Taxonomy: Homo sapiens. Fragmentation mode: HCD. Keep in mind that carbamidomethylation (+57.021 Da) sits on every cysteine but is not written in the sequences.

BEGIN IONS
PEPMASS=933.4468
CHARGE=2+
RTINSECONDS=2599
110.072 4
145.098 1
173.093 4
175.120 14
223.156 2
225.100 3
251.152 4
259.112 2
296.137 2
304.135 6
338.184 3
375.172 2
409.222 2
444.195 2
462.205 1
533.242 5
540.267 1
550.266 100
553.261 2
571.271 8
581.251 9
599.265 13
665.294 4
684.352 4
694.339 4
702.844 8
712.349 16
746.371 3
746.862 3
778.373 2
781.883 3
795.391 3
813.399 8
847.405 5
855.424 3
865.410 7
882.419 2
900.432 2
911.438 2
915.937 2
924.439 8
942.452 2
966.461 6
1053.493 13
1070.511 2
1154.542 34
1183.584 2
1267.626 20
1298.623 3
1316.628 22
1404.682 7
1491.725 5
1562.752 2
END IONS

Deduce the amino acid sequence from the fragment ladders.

With m/z 933.4468 and charge 2+, the precursor has a neutral mass of 1864.879 Da.

Reading from the C-terminal end, the y series starts at water plus a proton (19.018):
y1 175.120: +156.102 = R
y(n) 550.266: +375.146 = a stretch of undetermined residues
y(n) 665.294: +115.028 = D
y(n) 778.373: +113.079 = L/I
y(n) 865.410: +87.037 = S
y(n) 966.461: +101.051 = T
y(n) 1053.493: +87.032 = S
y(n) 1154.542: +101.049 = T
y(n) 1267.626: +113.084 = L/I
y(n) 1404.682: +137.056 = H
y(n) 1491.725: +87.043 = S
y(n) 1562.752: +71.027 = A
Remaining mass between the last y ion and MH+: 303.13 = possibly M(+15.99) + R

Reading from the N-terminal end, the b series starts at a proton (1.007):
b2 173.093: +172.086 = possibly A + T
b3 304.135: +131.042 = M
b4 375.172: +71.037 = A
b5 462.205: +87.033 = S
b6 599.265: +137.060 = H
b7 712.349: +113.084 = L/I
b8 813.399: +101.050 = T
b9 900.432: +87.033 = S
b(n) 1316.628: +416.196 = a stretch of undetermined residues

These steps get as far as <172.086>MASHLTSTSLD<375.146>R, leaving the gaps open. L is written for L/I.

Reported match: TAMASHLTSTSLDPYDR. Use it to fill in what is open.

Gap 172.086 -> TA (172.085)
Gap 375.146 -> PYD (375.143)
The peptide's calculated mass is 1864.863 Da.

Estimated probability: 0.99
Annotation: {"immonium H": 110.072, "a2": 145.098, "b2": 173.093, "y1": 175.120, "internal HL-CO": 223.156, "internal SH": 225.100, "internal HL": 251.152, "internal ASH": 296.137, "b3": 304.135, "internal SHL": 338.184, "b4": 375.172, "internal ASHL": 409.222, "b5-H2O": 444.195, "b5": 462.205, "y4-NH3": 533.242, "y4": 550.266, "a6": 571.271, "b6-H2O": 581.251, "b6": 599.265, "y5": 665.294, "a7": 684.352, "b7-H2O": 694.339, "y12^2+": 702.844, "b7": 712.349, "y6": 778.373, "y14^2+": 781.883, "b8-H2O": 795.391, "b8": 813.399, "y15^2+": 847.405, "y7": 865.410, "b9-H2O": 882.419, "b9": 900.432, "parent-H2O^2+": 924.439, "y8": 966.461, "y9": 1053.493, "b11-H2O": 1070.511, "y10": 1154.542, "b12-H2O": 1183.584, "y11": 1267.626, "b13-H2O": 1298.623, "b13": 1316.628, "y12": 1404.682, "y13": 1491.725, "y14": 1562.752}